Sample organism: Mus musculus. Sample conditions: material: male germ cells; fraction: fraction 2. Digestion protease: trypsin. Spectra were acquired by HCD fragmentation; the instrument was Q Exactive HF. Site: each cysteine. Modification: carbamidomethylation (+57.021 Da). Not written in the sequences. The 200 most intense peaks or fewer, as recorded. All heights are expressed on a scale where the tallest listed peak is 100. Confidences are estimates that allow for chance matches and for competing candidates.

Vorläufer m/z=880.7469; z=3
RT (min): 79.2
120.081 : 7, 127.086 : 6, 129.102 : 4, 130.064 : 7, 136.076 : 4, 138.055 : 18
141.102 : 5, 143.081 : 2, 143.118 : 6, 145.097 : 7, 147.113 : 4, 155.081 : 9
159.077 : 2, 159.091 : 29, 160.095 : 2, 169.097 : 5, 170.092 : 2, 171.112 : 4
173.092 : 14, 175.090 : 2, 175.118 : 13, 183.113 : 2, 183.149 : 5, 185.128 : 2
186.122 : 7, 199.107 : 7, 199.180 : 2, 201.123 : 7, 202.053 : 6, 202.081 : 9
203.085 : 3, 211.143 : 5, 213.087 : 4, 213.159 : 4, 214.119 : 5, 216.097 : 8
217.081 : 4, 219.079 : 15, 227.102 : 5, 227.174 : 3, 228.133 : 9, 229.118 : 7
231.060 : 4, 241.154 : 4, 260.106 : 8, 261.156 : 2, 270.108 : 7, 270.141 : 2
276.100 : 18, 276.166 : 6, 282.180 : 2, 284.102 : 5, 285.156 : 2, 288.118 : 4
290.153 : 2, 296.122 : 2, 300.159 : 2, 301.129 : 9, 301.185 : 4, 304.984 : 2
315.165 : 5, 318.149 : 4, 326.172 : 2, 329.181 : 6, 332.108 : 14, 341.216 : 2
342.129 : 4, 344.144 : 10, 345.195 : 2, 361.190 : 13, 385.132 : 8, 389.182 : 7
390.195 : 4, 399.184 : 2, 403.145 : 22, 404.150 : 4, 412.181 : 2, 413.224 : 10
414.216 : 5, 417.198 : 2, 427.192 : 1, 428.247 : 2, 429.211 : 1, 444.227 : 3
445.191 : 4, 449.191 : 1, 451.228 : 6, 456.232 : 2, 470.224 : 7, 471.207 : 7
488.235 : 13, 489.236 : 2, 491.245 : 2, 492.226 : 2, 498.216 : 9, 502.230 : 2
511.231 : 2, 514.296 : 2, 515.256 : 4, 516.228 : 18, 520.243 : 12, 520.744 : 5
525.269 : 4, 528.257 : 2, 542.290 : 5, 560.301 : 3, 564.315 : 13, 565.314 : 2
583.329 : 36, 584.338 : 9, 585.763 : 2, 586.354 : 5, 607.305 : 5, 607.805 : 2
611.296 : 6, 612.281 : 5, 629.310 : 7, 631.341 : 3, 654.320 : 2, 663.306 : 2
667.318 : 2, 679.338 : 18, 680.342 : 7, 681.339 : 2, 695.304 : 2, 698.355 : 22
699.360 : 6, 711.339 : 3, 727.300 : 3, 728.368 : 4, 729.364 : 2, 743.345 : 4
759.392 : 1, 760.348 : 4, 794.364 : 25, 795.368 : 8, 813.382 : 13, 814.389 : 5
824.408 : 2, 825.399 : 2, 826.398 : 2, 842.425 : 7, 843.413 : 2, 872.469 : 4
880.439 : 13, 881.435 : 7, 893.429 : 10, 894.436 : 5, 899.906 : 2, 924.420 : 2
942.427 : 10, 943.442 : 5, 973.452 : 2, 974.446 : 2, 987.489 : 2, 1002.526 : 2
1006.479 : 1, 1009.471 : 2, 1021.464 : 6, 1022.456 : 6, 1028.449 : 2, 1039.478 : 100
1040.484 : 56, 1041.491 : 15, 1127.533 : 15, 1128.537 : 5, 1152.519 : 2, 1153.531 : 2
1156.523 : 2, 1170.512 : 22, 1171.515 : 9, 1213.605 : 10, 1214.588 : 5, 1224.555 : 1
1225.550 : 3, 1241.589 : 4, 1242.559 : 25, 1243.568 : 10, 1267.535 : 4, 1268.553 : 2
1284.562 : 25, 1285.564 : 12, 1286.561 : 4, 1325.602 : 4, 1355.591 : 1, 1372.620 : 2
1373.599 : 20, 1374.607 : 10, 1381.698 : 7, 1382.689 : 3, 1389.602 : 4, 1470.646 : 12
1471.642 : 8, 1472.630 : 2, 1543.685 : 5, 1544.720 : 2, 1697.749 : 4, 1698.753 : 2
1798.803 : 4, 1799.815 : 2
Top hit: ATDDLINVTGGLWNMPEDN(+0.98)GLHTR [0.99]
Mods: deamidation on N19
Elemental formula: C112H174N32O40S
Theoretical neutral mass: 2639.2286 Da
Error: -3.7 ppm
Matched intensity: 56%
Bonds covered: 18 of 23
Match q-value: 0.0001
Protein: Lariat debranching enzyme (Dbr1, Q923B1)
Precursor neutral mass: 2639.219 Da
What each peak is: 143.118 is GL-CO internal, 145.097 is a2, 155.081 is b2-H2O, 159.077 is TG internal, 159.091 is imm W, 160.095 is imm W 13C, 171.112 is GL internal, 173.092 is b2, 175.118 is y1, 183.113 is VT-H2O internal, 186.122 is NV-CO internal, 199.107 is PE-CO internal, 199.180 is LI-CO internal, 201.123 is VT internal, 214.119 is NV internal, 216.097 is TGG internal, 217.081 is TD internal, 227.102 is PE internal, 227.174 is LI internal, 228.133 is IN internal, 229.118 is DL internal, 231.060 is DD internal, 270.108 is b3-H2O, 276.166 is y2, 288.118 is b3, 301.129 is WN internal, 315.165 is NVT internal, 329.181 is TGGL internal, 332.108 is TDD internal, 341.216 is LIN internal, 342.129 is PED internal, 344.144 is DDL internal, 385.132 is b4-H2O, 403.145 is b4, 404.150 is b4 13C, 413.224 is y3, 428.247 is INVT internal, 445.191 is TDDL internal, 488.235 is a5, 489.236 is a5 13C, 498.216 is b5-H2O, 511.231 is y9-H2O²⁺, 516.228 is b5, 520.243 is y9²⁺, 520.744 is y9²⁺ 13C, 583.329 is y5, 584.338 is y5 13C, 585.763 is y10²⁺, 611.296 is b6-H2O, 629.310 is b6, 698.355 is y6, 699.360 is y6 13C, 813.382 is y7, 814.389 is y7 13C, 824.408 is b8-H2O, 825.399 is b8-NH3, 826.398 is b8-NH3 13C, 842.425 is b8, 899.906 is y16²⁺, 924.420 is y8-H2O, 942.427 is y8, 1021.464 is y9-H2O, 1039.478 is y9, 1040.484 is y9 13C, 1041.491 is y9 13C2, 1152.519 is y10-H2O, 1153.531 is y10-H2O 13C, 1170.512 is y10, 1171.515 is y10 13C, 1224.555 is b23-H2O²⁺, 1267.535 is y11-NH3, 1284.562 is y11, 1285.564 is y11 13C, 1286.561 is y11 13C2, 1470.646 is y12, 1471.642 is y12 13C, 1697.749 is y15, 1698.753 is y15 13C, 1798.803 is y16, 1799.815 is y16 13C